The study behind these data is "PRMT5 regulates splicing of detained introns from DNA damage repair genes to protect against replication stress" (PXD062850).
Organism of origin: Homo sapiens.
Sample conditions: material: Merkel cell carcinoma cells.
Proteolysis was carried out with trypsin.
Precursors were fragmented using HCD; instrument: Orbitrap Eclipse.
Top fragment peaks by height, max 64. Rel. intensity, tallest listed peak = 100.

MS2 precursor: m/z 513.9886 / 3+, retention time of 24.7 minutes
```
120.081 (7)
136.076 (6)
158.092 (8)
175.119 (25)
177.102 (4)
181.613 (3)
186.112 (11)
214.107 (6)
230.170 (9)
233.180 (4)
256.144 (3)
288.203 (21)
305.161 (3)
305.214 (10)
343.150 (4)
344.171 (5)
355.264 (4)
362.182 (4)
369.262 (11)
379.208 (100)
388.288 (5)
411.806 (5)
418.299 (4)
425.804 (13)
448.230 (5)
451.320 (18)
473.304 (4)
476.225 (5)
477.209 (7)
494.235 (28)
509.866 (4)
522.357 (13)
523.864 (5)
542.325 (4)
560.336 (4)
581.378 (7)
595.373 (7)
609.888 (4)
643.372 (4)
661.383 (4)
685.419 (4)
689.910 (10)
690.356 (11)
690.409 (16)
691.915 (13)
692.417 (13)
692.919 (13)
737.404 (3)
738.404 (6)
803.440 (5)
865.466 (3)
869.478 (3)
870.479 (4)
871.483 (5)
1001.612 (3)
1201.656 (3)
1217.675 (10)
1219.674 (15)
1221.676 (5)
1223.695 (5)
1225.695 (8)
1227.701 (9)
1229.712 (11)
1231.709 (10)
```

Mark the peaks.
imm F = 120.08; y1-NH3 = 158.09; y1 = 175.12; y2-NH3 = 305.16; tag ion = 305.21; y3-NH3 = 362.18; b1(2+) = 369.26; y3 = 379.21; b2(2+) = 425.80; y4-H2O = 476.23; y4-NH3 = 477.21; y4 = 494.24; b4(2+) = 523.86; b5(2+) = 581.38; b6(2+) = 609.89; y6 = 690.36; y7 = 803.44

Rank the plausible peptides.
[TMTpro]-K[TMTpro]LPVN[Deamidated]GFR
Confidence: almost certain
Not ruled out: nothing close

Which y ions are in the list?
y1, y3, y4, y6 and y7.

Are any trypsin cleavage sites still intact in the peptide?
The sequence shows 1: after K1.

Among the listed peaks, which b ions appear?
b1, b2, b4, b5 and b6.

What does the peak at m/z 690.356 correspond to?
The peak at m/z 690.356 is the ion y6, which here means the last 6 residues (PVNGFR), charge 1+.